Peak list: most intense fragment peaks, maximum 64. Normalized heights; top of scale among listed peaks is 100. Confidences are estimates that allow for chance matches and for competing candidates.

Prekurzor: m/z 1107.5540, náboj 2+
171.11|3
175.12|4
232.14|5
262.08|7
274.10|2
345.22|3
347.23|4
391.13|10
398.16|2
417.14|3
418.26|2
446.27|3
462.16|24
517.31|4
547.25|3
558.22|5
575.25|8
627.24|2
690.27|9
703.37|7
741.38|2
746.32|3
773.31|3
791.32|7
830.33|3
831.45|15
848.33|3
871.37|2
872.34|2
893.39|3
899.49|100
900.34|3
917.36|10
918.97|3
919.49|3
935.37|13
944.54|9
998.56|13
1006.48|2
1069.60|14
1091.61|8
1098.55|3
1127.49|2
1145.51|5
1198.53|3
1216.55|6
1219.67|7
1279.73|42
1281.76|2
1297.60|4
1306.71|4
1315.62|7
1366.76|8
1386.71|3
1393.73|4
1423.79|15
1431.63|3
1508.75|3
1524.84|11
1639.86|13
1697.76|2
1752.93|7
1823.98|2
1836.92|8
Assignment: (cam)-GM(ox)EALDTGSPIAVPVGEATLGR
P(correct): 75%
Other contenders: none close
Labelled peaks: {"int. AV": 171.11, "y1": 175.12, "y2": 232.14, "b2": 262.08, "int. DTG": 274.10, "y3": 345.22, "b3": 391.13, "b4-CH4SO": 398.16, "y4": 446.27, "b4": 462.16, "y5": 517.31, "a5": 547.25, "b5": 575.25, "b6": 690.27, "y7": 703.37, "b7-H2O": 773.31, "b7": 791.32, "b8-H2O": 830.33, "b9-CH4SO": 871.37, "y9": 899.49, "b9-H2O": 917.36, "b9": 935.37, "y10": 998.56, "y11": 1069.60, "p-H2O 2+": 1098.55, "b11-H2O": 1127.49, "b11": 1145.51, "b12-H2O": 1198.53, "b12": 1216.55, "y13": 1279.73, "b13-H2O": 1297.60, "b13": 1315.62, "y14": 1366.76, "y15": 1423.79, "y16": 1524.84, "y17": 1639.86, "y18": 1752.93, "y19": 1823.98}

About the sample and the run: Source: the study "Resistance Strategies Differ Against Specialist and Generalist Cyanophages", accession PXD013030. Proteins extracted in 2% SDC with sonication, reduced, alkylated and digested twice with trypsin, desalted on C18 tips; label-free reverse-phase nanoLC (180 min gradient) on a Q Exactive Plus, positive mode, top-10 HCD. The sample: organism: Synechococcus; treatment: cyanophage infection. Digestion was done with trypsin. Peptide fragmentation: HCD.